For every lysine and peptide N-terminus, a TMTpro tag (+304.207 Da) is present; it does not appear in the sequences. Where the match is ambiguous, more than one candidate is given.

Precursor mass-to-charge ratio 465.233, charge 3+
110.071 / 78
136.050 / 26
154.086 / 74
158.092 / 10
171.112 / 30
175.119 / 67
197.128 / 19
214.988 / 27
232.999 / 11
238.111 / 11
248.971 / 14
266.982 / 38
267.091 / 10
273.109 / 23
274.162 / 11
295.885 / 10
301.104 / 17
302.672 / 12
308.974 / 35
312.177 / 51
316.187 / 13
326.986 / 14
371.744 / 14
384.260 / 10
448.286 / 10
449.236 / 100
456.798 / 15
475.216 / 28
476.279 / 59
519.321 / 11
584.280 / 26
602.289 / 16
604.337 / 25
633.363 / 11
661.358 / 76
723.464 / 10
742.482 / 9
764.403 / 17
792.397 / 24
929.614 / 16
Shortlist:
  GNAGGMH[Oxidation]HHR (favoured)
  GNAGGM[Oxidation]HHHR (outside chance)
Too few site-determining ions to place the modification firmly.
Source protein: Large ribosomal subunit protein uL15 (Rpl27a, P14115)
Location: 33-42
Precursor neutral mass: 1392.677 Da
Interpreted peaks for the leading candidate: 175.119 is y1; 312.177 is y2; 449.236 is y3; 602.289 is y4; 476.279 is b2; 604.337 is b4; 661.358 is b5; 792.397 is b6; 158.092 is y1-NH3; 584.280 is y4-H2O; 448.286 is a2; 519.321 is a3; 633.363 is a5; 764.403 is a6; 110.071 is imm. H

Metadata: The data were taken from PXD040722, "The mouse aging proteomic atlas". Taxon: Mus musculus. Recorded for this sample: strain: C57BL/6J; genotype: wild type; mixed in run: ages 6, 15, 24 and 30 months. Protease for the digest: trypsin. Analysis was carried out on Orbitrap Fusion Lumos.